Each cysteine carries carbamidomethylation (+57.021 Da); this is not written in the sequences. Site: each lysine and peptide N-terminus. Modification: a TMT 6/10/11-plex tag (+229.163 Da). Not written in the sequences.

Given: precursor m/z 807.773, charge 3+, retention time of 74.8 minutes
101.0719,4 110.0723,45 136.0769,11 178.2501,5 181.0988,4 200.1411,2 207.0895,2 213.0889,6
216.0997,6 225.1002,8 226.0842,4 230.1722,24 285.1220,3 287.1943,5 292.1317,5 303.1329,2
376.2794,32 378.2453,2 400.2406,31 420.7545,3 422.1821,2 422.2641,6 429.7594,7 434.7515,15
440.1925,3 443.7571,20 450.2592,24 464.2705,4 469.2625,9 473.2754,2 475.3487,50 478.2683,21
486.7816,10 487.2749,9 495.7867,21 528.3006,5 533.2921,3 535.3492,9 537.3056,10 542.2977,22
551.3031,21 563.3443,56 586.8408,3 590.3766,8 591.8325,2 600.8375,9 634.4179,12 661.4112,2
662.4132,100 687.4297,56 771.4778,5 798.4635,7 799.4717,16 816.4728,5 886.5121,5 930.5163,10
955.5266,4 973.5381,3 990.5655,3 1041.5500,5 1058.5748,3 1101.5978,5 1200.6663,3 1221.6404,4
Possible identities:
1. GYLVHSSQVYQNEPDVK (confidence 0.99)
Chemical formula: C103[13C]8H171N25[15N]2O33 | Calculated mass: 2420.2742 Da | Bonds covered: 16 of 16 | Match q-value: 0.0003 | Stretches of unproven order: none
Annotation: 376.2794 is y1 | 475.3487 is y2 | 590.3766 is y3 | 687.4297 is y4 | 816.4728 is y5 | 930.5163 is y6 | 1058.5748 is y7 | 1221.6404 is y8 | 287.1943 is b1 | 450.2592 is b2 | 563.3443 is b3 | 662.4132 is b4 | 799.4717 is b5 | 400.2406 is b5^2+ | 886.5121 is b6 | 443.7571 is b6^2+ | 973.5381 is b7 | 487.2749 is b7^2+ | 1101.5978 is b8 | 551.3031 is b8^2+ | 1200.6663 is b9 | 600.8375 is b9^2+ | 798.4635 is y5-H2O | 1041.5500 is y7-NH3 | 434.7515 is b6-H2O^2+ | 955.5266 is b7-H2O | 478.2683 is b7-H2O^2+ | 542.2977 is b8-H2O^2+ | 591.8325 is b9-H2O^2+ | 422.2641 is a2 | 535.3492 is a3 | 634.4179 is a4 | 771.4778 is a5 | 207.0895 is internal HS-H2O | 213.0889 is internal PD | 216.0997 is internal SQ | 225.1002 is internal HS | 285.1220 is internal SSQ-H2O | 292.1317 is internal YQ | 303.1329 is internal SSQ | 440.1925 is internal HSSQ | 101.0719 is immonium Q | 110.0723 is immonium H | 136.0769 is immonium Y | 230.1722 is intact tag

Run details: The sample analysed here came from Desulfitobacterium hafniense DCB-2. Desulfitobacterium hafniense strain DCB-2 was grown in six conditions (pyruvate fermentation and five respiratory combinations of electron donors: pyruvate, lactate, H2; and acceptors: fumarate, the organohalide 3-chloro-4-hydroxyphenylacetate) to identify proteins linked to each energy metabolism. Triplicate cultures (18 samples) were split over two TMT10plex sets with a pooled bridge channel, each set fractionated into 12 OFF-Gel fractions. Protein cleavage by trypsin. The instrument in this experiment was Orbitrap Fusion Lumos; ions were fragmented by HCD.